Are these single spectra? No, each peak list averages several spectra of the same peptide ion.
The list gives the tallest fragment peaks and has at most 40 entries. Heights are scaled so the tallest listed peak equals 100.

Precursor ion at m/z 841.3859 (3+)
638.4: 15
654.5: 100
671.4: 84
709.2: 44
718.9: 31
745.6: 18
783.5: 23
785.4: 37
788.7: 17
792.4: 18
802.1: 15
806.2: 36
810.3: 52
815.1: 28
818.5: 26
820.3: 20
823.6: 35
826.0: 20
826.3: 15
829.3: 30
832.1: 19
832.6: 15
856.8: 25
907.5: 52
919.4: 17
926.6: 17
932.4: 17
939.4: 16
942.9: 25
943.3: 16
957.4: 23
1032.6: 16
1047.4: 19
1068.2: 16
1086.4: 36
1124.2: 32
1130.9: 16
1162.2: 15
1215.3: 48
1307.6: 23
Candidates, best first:
#1 YVM[Oxidation]DLATFEEPYDFNPGQIEK 99%
Calculated mass: 2521.1359 Da
Intensity explained: 60%
Bond coverage: 12 of 20
Protein match: Eukaryotic translation initiation factor 3 subunit A (tif32, O74760)
Location: 443-463
Assigned peaks: 671.4 y6, 785.4 y7, 932.4 y8, 1047.4 y9, 1307.6 y11, 654.5 y11^2+, 718.9 y12^2+, 783.5 y13^2+, 856.8 y14^2+, 907.5 y15^2+, 942.9 y16^2+, 1130.9 y19^2+, 709.2 b6, 810.3 b7, 957.4 b8, 1086.4 b9, 926.6 b15^2+, 1124.2 b19^2+, 939.4 b8-H2O

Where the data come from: In terms of species, the sample is from Schizosaccharomyces pombe. Peptide fragmentation: CID. Fragment masses are of low resolution, good to about 0.5 m/z.